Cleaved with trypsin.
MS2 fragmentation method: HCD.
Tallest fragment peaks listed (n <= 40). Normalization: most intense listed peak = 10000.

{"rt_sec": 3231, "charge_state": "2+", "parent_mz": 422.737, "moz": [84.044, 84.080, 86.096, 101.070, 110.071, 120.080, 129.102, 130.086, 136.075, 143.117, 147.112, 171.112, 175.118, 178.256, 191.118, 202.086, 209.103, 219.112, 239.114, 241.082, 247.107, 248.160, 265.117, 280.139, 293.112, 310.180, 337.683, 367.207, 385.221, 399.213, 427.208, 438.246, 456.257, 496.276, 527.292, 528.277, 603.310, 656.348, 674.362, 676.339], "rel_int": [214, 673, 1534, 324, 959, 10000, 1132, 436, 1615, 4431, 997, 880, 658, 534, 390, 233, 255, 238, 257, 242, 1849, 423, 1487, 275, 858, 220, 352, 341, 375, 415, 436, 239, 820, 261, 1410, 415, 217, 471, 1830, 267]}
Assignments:
- 84.08: imm(K-NH3)
- 86.10: imm(L/I)
- 110.07: imm(H)
- 120.08: imm(F)
- 129.10: y1-H2O
- 130.09: y1-NH3
- 143.12: a2
- 147.11: y1
- 171.11: b2
- 191.12: int FA-CO
- 209.10: int AH
- 219.11: int FA
- 239.11: int HT
- 248.16: y2
- 280.14: int AAH
- 337.68: y6^2
- 367.21: y3-H2O
- 385.22: y3
- 427.21: int FAAH
- 438.25: y4-H2O
- 456.26: y4
- 527.29: y5
- 656.35: y6-H2O
- 674.36: y6
Match: GIFAAHTK - 99%
Matched intensity: 75%
Bond coverage: 6 of 7
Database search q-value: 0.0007
Order not shown by the fragments: G1-I2